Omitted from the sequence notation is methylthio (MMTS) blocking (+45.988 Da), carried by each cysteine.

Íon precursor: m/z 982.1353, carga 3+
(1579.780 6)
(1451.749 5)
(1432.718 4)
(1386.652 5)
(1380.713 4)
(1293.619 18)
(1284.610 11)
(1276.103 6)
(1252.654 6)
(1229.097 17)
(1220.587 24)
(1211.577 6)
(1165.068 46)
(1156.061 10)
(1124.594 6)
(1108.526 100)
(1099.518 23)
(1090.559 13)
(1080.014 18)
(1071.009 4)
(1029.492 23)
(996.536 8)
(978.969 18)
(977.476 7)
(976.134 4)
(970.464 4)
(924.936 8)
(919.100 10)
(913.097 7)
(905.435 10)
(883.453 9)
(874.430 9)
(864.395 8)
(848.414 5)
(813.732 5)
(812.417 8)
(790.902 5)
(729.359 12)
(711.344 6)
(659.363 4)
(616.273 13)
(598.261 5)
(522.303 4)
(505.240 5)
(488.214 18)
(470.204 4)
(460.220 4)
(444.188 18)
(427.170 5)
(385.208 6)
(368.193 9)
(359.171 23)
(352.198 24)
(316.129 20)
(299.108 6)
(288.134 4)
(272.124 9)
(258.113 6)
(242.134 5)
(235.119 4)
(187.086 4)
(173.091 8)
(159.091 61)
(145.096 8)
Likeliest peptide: TAWEQLGTTFNDEAQQQLAH[Oxidation]HGLPHV [70%]
Peak assignments:
(1579.780 6) (?)
(1451.749 5) (y13)
(1432.718 4) (?)
(1386.652 5) (y24²⁺)
(1380.713 4) (y12)
(1293.619 18) (y23²⁺)
(1284.610 11) (y23-H2O²⁺)
(1276.103 6) (?)
(1252.654 6) (y11)
(1229.097 17) (y22²⁺)
(1220.587 24) (y22-NH3²⁺)
(1211.577 6) (?)
(1165.068 46) (y21²⁺)
(1156.061 10) (y21-H2O²⁺)
(1124.594 6) (y10)
(1108.526 100) (y20²⁺)
(1099.518 23) (y20-H2O²⁺)
(1090.559 13) (?)
(1080.014 18) (y19²⁺)
(1071.009 4) (y19-H2O²⁺)
(1029.492 23) (y18²⁺)
(996.536 8) (y9)
(978.969 18) (y17²⁺)
(977.476 7) (?)
(976.134 4) (p-H2O³⁺)
(970.464 4) (b9-H2O)
(924.936 8) (?)
(919.100 10) (?)
(913.097 7) (?)
(905.435 10) (y16²⁺)
(883.453 9) (y8)
(874.430 9) (?)
(864.395 8) (?)
(848.414 5) (y15²⁺)
(813.732 5) (?)
(812.417 8) (y7)
(790.902 5) (y14²⁺)
(729.359 12) (b6)
(711.344 6) (b6-H2O)
(659.363 4) (y6)
(616.273 13) (b5)
(598.261 5) (b5-H2O)
(522.303 4) (y5)
(505.240 5) (?)
(488.214 18) (b4)
(470.204 4) (b4-H2O)
(460.220 4) (a4)
(444.188 18) (int WEQ)
(427.170 5) (?)
(385.208 6) (?)
(368.193 9) (?)
(359.171 23) (b3)
(352.198 24) (y3)
(316.129 20) (int WE)
(299.108 6) (?)
(288.134 4) (int WE-CO)
(272.124 9) (?)
(258.113 6) (?)
(242.134 5) (?)
(235.119 4) (int PH)
(187.086 4) (?)
(173.091 8) (b2)
(159.091 61) (imm W)
(145.096 8) (a2)

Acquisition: Species of origin: Heligmosomoides polygyrus bakeri. Recorded for this sample: material: excretory-secretory products; time: L4 stage (6 days post infection). Peptides were generated by digestion with trypsin. MS instrument: LTQ Orbitrap Elite.